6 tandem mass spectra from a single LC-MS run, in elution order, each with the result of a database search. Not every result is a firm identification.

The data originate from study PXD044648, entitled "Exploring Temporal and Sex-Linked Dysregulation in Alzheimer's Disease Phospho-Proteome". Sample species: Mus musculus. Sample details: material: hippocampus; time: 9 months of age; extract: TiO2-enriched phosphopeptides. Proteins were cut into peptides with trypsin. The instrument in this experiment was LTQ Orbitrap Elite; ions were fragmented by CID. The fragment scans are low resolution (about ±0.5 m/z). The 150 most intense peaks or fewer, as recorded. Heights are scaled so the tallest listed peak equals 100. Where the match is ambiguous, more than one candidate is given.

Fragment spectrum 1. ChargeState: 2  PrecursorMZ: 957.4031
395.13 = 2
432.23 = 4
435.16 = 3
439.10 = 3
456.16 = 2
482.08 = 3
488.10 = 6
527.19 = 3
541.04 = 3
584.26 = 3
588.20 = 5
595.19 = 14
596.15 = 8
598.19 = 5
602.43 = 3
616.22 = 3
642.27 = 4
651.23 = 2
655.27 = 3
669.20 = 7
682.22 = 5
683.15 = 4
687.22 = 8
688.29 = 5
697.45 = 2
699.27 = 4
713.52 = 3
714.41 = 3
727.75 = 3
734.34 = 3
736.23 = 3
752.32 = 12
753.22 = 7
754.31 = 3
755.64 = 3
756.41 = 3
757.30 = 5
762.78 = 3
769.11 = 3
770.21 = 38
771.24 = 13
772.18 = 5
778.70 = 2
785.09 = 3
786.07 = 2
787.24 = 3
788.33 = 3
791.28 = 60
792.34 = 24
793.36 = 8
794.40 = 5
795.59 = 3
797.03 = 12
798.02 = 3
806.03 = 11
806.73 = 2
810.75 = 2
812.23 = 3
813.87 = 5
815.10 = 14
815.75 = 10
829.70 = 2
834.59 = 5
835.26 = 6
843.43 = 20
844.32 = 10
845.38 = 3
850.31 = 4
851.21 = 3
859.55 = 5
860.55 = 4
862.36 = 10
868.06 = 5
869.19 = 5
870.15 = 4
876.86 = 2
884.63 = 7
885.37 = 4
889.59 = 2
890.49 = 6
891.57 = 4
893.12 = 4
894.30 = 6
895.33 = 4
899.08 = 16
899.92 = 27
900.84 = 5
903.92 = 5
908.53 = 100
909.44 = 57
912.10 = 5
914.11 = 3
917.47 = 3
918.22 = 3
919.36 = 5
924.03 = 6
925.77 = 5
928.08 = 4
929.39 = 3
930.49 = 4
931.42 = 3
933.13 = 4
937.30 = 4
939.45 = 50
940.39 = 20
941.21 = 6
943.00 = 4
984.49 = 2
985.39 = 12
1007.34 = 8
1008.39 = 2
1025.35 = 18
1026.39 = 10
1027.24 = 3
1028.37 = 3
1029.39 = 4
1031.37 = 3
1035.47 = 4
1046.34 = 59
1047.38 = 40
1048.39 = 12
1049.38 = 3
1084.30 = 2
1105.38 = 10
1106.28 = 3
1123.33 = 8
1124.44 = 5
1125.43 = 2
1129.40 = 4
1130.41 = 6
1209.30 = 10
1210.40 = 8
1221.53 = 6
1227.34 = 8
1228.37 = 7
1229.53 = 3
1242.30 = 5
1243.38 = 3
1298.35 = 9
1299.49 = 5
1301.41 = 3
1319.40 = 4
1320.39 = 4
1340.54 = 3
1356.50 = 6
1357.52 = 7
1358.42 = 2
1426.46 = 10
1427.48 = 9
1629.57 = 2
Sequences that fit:
#1 VEGSN(+0.98)GAATPS(+79.97)APVC(+57.02)GSGSK, probable, 90%
Chemical formula: C73H121N22O34PS
Source protein: SRC kinase signaling inhibitor 1 (Srcin1, Q9QWI6)
Protein's organism: Mus musculus
Neutral mass: 1912.792 Da
What each peak is: {"435.16": "y5", "595.19": "y6", "791.28": "y8", "862.36": "y9", "1029.39": "y10", "1227.34": "y12", "1298.35": "y13", "1426.46": "y15", "815.10": "y17^2+", "843.43": "y18^2+", "488.10": "b5", "616.22": "b7", "687.22": "b8", "788.33": "b9", "885.37": "b10", "1123.33": "b12", "1319.40": "b14", "1129.40": "y12-H3PO4", "1209.30": "y12-H2O", "806.03": "y17-H2O^2+", "899.08": "y19-H2O^2+", "527.19": "b6-H2O", "598.19": "b7-H2O", "669.20": "b8-H2O", "770.21": "b9-H2O", "1025.35": "b12-H3PO4", "1105.38": "b12-H2O", "1221.53": "b14-H3PO4", "588.20": "a7", "908.53": "prec-H3PO4^2+", "688.29": "b8 13C", "792.34": "y8 13C", "1026.39": "b12-H3PO4 13C", "1124.44": "b12 13C", "1210.40": "y12-H2O 13C", "1228.37": "y12 13C", "1299.49": "y13 13C", "1320.39": "b14 13C", "1427.48": "y15 13C"}

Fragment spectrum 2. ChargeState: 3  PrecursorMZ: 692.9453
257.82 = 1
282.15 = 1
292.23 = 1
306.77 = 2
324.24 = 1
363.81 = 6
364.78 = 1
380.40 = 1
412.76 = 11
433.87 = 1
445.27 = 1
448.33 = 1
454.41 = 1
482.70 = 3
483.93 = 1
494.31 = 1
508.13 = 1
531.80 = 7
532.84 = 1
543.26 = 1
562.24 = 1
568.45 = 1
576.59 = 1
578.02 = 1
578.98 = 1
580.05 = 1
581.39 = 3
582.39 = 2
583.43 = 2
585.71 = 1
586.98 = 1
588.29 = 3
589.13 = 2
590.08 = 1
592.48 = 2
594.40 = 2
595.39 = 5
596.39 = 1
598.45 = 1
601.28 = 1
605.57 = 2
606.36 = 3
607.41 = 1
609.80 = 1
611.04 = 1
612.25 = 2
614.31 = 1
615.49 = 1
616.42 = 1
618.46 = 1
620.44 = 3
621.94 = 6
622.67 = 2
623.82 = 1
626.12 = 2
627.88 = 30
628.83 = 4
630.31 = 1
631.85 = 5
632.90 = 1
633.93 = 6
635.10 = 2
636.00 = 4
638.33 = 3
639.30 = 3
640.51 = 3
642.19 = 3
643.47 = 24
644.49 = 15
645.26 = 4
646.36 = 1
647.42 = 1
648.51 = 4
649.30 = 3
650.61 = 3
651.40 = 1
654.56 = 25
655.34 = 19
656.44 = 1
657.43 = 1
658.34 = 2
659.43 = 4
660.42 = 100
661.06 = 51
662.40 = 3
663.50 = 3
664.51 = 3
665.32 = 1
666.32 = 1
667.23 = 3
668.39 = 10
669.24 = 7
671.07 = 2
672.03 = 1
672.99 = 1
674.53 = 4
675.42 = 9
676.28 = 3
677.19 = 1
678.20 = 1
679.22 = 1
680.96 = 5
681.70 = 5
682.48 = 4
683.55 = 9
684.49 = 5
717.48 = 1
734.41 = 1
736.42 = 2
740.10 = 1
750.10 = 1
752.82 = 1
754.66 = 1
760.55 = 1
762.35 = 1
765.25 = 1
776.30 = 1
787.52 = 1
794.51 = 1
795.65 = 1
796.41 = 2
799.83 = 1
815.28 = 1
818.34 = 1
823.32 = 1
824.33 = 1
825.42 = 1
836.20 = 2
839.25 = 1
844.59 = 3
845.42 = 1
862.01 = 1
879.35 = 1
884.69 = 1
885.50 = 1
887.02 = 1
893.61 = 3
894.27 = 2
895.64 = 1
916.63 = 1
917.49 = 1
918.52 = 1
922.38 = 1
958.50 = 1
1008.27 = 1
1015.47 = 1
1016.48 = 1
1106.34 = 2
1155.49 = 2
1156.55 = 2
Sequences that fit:
#1 YKNS(+79.97)LETVGT(+79.97)PDS(+79.97)GRGR, likely, 75%
#2 YKNSLET(+79.97)VGT(+79.97)PDS(+79.97)GRGR, unlikely, 15%
The site of the modification is ambiguous.
Source protein: Synaptotagmin-7 (Syt7, Q9R0N7)
Protein's organism: Mus musculus
Neutral mass: 2075.814 Da
What each peak is, taking the likeliest candidate: {"412.76": "y7^2+", "531.80": "y9^2+", "581.39": "y10^2+", "631.85": "y11^2+", "363.81": "y7-H3PO4^2+", "482.70": "y9-H3PO4^2+", "844.59": "y15-H3PO4^2+", "588.29": "b5-H3PO4", "668.39": "b5-H2O", "796.41": "b14-H3PO4^2+", "660.42": "prec-H3PO4^3+"}

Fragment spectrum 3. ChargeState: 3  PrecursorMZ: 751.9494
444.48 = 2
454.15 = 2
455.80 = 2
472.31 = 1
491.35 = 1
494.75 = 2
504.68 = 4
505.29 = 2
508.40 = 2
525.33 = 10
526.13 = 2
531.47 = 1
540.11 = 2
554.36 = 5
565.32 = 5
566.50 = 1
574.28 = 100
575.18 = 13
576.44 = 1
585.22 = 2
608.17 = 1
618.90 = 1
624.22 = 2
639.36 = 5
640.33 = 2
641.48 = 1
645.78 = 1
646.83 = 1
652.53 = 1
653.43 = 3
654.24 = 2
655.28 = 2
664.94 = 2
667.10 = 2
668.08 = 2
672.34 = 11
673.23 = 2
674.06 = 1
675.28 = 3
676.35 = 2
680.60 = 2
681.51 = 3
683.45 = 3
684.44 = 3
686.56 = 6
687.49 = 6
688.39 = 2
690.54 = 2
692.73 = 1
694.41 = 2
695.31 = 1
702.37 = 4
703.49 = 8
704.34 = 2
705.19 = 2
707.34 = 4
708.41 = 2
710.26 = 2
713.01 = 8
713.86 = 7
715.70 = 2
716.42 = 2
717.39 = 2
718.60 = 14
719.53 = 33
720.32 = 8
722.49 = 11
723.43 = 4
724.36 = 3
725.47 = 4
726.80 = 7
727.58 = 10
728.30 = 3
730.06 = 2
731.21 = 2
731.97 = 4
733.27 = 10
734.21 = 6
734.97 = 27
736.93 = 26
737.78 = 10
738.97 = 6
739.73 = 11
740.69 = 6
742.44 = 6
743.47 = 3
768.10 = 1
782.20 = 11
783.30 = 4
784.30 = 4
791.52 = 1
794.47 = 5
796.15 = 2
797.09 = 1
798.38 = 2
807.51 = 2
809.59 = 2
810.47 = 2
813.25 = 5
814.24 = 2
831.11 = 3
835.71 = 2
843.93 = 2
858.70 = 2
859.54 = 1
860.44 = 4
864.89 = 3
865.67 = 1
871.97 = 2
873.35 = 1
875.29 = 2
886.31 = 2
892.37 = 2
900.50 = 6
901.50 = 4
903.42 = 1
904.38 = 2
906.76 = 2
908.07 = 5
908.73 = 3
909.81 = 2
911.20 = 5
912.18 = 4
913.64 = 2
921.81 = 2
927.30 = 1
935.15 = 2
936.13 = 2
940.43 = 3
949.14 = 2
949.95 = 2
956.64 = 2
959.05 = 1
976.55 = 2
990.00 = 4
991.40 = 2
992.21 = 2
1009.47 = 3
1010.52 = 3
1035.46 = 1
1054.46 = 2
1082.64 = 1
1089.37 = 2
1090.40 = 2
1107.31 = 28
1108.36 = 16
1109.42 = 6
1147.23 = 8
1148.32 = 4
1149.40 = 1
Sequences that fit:
#1 ASLS(+79.97)PMDEPVPDS(+79.97)ES(+79.97)PVEK, likely, 75%
#2 AS(+79.97)LSPMDEPVPDS(+79.97)ES(+79.97)PVEK, unlikely, 20%
The site of the modification is ambiguous.
Source protein: Microtubule-associated protein 1B (Map1b, P14873)
Protein's organism: Mus musculus
Neutral mass: 2252.826 Da
What each peak is, taking the likeliest candidate: {"935.15": "y7", "1147.23": "y9", "574.28": "y9^2+", "672.34": "y11^2+", "736.93": "y12^2+", "667.10": "b6", "782.20": "b7", "911.20": "b8", "1107.31": "b10", "525.33": "y9-H3PO4^2+", "813.25": "b8-H3PO4", "734.97": "b13-H2O^2+", "719.53": "prec-H3PO4^3+", "783.30": "b7 13C", "814.24": "b8-H3PO4 13C", "936.13": "y7 13C", "1108.36": "b10 13C"}

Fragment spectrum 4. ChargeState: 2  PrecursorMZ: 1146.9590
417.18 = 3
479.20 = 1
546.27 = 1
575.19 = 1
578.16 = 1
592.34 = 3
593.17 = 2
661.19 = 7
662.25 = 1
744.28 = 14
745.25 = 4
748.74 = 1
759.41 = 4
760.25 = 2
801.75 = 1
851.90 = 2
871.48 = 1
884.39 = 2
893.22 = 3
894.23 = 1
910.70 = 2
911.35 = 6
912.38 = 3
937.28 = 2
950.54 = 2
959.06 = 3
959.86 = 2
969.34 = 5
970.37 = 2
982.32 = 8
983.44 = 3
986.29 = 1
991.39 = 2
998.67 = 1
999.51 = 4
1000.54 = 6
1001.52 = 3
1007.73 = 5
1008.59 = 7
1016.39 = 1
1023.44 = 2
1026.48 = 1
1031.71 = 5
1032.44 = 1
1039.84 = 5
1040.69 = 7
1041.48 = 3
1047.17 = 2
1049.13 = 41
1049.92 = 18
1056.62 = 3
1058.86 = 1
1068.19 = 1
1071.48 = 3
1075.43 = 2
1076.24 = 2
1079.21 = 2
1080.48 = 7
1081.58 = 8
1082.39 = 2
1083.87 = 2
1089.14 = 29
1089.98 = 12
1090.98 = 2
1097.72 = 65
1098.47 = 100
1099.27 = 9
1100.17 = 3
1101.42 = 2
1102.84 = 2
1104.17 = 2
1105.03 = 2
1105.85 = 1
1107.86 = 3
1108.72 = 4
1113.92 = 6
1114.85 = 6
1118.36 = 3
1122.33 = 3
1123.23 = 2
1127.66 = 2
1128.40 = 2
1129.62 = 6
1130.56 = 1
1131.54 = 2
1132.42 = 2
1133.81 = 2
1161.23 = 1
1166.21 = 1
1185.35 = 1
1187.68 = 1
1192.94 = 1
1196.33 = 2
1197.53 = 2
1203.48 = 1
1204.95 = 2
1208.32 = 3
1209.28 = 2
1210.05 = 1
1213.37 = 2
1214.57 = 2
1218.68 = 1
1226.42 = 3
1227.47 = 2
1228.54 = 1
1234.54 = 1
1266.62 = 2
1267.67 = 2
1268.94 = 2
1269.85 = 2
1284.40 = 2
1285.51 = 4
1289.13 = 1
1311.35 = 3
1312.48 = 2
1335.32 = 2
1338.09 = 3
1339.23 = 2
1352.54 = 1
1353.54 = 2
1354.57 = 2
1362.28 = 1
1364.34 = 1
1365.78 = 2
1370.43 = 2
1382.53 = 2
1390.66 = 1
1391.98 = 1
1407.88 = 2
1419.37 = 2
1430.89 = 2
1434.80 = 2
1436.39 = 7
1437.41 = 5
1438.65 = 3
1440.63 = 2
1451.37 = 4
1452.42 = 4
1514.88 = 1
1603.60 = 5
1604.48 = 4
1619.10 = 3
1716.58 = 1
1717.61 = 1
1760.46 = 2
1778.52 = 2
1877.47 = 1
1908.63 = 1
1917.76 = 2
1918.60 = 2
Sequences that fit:
#1 T(+79.97)PPSNLS(+79.97)PIEDAS(+79.97)PTEELR, probable, 95%
Chemical formula: C87H144N23O43P3
Neutral mass: 2291.903 Da
What each peak is: {"417.18": "y3", "744.28": "y6", "911.35": "y7", "982.32": "y8", "1226.42": "y10", "1603.60": "y13", "1917.76": "y16", "1196.33": "b10", "1311.35": "b11", "893.22": "y7-H2O", "884.39": "y8-H3PO4", "999.51": "y9-H3PO4", "1128.40": "y10-H3PO4", "479.20": "b5-H3PO4", "592.34": "b6-H3PO4", "937.28": "b8-NH3", "969.34": "b9-H3PO4", "1213.37": "b11-H3PO4", "1284.40": "b12-H3PO4", "1451.37": "b13-H3PO4", "1097.72": "prec-H3PO4^2+", "745.25": "y6 13C", "894.23": "y7-H2O 13C", "912.38": "y7 13C", "970.37": "b9-H3PO4 13C", "983.44": "y8 13C", "1197.53": "b10 13C", "1227.47": "y10 13C", "1312.48": "b11 13C", "1452.42": "b13-H3PO4 13C", "1604.48": "y13 13C", "1918.60": "y16 13C"}

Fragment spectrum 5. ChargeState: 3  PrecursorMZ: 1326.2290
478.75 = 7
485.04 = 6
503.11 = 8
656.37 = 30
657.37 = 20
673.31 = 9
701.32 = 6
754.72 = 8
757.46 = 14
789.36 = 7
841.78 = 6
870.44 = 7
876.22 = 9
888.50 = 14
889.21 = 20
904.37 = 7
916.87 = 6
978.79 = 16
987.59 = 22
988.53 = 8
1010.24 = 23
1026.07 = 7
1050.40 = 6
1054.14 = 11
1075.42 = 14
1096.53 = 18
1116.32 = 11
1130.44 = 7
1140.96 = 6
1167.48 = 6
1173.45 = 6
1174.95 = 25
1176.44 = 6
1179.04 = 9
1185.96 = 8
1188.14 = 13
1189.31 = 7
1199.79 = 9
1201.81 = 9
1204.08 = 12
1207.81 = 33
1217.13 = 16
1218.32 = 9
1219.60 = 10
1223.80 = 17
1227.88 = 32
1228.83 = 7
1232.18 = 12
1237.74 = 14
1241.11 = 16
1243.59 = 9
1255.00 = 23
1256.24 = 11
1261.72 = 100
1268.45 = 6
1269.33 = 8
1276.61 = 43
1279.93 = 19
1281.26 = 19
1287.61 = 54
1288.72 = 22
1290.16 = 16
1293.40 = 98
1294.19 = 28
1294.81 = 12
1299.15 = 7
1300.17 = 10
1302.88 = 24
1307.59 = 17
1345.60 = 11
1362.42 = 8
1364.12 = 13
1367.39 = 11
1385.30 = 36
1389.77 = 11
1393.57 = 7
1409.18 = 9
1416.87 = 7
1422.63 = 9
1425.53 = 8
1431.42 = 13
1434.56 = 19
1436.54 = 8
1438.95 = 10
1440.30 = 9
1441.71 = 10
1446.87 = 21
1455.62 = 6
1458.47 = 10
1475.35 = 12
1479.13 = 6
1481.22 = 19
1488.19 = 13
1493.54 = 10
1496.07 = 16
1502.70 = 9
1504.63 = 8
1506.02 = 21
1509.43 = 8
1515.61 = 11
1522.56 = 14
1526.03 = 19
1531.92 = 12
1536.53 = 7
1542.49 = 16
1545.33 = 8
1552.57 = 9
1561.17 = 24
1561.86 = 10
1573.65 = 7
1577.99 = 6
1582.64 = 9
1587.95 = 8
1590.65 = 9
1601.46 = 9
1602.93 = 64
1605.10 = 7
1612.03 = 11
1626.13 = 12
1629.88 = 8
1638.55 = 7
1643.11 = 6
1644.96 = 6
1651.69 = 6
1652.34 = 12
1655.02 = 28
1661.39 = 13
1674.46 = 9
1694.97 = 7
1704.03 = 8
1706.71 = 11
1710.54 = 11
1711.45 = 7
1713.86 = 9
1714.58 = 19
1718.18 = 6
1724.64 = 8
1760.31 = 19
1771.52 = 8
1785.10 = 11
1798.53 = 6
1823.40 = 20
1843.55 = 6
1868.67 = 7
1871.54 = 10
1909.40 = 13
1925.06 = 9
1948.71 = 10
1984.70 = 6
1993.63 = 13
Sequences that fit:
#1 IDEPNT(+79.97)PYHNMIGDDEDAYSDSEGNEVMTPDILAK with an M+1 precursor, likely, 80%
#2 IDEPNTPYHNMIGDDEDAYS(+79.97)DSEGNEVMTPDILAK with an M+1 precursor, unlikely, 10%
The site of the modification is ambiguous.
Neutral mass: 3975.665 Da (M+1 peak)
What each peak is, taking the likeliest candidate: {"656.37": "y6", "757.46": "y7", "888.50": "y8", "987.59": "y9", "1287.61": "y12", "1416.87": "y13", "1868.67": "y17", "1207.81": "y22^2+", "1261.72": "b10", "1823.40": "b32^2+", "870.44": "y8-H2O", "1188.14": "b21-H3PO4^2+", "1561.17": "b28-H3PO4^2+", "1651.69": "b29-H2O^2+", "1718.18": "b31-H3PO4^2+", "1293.40": "prec-H3PO4^3+", "988.53": "y9 13C", "1288.72": "y12 13C"}

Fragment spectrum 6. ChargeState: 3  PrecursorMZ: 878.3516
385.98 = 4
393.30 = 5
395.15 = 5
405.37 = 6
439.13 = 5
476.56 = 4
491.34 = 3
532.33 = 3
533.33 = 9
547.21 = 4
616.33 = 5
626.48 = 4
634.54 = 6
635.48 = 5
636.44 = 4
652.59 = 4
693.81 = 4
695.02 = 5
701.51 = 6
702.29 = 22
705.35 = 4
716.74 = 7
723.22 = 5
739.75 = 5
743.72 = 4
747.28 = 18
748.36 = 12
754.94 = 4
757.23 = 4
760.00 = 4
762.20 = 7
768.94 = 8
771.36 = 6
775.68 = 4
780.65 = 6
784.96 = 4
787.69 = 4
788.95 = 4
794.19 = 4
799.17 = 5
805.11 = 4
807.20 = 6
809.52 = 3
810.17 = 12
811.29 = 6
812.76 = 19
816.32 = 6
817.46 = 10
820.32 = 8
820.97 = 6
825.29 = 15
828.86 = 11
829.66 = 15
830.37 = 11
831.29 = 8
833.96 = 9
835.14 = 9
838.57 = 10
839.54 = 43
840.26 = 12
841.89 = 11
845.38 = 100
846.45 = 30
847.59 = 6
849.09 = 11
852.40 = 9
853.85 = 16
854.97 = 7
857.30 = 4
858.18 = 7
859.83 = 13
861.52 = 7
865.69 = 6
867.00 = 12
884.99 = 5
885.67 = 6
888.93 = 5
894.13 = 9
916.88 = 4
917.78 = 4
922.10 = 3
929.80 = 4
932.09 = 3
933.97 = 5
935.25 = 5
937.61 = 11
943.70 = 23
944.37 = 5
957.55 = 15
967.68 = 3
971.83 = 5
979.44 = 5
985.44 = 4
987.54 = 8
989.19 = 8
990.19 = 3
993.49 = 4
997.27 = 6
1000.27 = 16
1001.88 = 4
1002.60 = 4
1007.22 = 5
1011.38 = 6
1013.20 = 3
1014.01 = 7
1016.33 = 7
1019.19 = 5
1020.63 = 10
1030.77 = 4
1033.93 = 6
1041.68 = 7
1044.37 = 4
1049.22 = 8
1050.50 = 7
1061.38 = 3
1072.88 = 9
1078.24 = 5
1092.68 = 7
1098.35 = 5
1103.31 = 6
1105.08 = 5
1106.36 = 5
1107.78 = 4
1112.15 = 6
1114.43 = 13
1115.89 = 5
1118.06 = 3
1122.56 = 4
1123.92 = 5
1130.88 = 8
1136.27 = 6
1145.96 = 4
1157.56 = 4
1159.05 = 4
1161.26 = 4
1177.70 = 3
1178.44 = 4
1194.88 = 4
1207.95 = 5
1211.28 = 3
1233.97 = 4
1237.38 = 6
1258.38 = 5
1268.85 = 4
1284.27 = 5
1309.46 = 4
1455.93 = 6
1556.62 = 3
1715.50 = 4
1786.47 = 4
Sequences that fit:
#1 YVEDTDGS(+79.97)S(+79.97)PEDLM(+15.99)AVLTGAEEK with an M+1 precursor, likely, 65%
#2 YVEDT(+79.97)DGSS(+79.97)PEDLM(+15.99)AVLTGAEEK with an M+1 precursor, unlikely, 25%
#3 YVEDT(+79.97)DGS(+79.97)SPEDLM(+15.99)AVLTGAEEK with an M+1 precursor, unlikely, 5%
The site of the modification is ambiguous.
Source protein: Reticulon-3 (Rtn3, Q9ES97)
Protein's organism: Mus musculus
Neutral mass: 2632.033 Da (M+1 peak)
What each peak is, taking the likeliest candidate: {"533.33": "y5", "747.28": "y7", "1177.70": "y11", "723.22": "b6", "1211.28": "b10", "1715.50": "b14", "943.70": "b16^2+", "1000.27": "b17^2+", "702.29": "y13-H2O^2+", "1016.33": "b9-H3PO4", "894.13": "b15^2+ or b16-H3PO4^2+", "1114.43": "b9 or b20^2+", "845.38": "prec-H3PO4^3+"}